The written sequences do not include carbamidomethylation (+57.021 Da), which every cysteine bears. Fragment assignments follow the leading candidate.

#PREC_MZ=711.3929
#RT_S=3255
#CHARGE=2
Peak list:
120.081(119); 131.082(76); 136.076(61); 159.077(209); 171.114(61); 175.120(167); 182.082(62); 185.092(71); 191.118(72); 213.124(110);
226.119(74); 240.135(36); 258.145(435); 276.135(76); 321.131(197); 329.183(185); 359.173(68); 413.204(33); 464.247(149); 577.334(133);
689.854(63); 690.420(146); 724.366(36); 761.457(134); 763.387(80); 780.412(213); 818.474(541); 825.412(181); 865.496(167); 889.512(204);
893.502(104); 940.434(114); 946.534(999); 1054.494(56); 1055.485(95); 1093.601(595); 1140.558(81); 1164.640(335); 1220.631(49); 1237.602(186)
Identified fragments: y10 946.53; y11 1093.60; y8 818.47; b3 258.15; y12 1164.64; b2 159.08; y9 889.51; b4 329.18; y1 175.12; y4 464.25; y6 690.42; y7 761.46; y5 577.33; imm. F 120.08; a2 131.08; int AFG 276.14; int AV 171.11; b3-H2O 240.14
Putative peptide: SAVAFGAGALITTSR - high
Modifications: none
Calculated mass: 1420.7674 Da
Error: +2.7 ppm
Cleavages seen: 11 of 14
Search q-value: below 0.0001
Likely also present: QNRPLGNIPSLDTGLYTDR, charge 3, m/z 710.70; its peaks: y6 724.37; b7 780.41; y7 825.41; b8 893.50; y8 940.43; y10 1140.56; y11 1237.60

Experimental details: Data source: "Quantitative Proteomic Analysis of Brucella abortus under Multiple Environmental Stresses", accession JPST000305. Material from Brucella abortus was analysed. Conditions of this sample: strain: 104-M; material: cells. The proteins had been digested by trypsin. Tandem mass spectra were obtained on Q Exactive.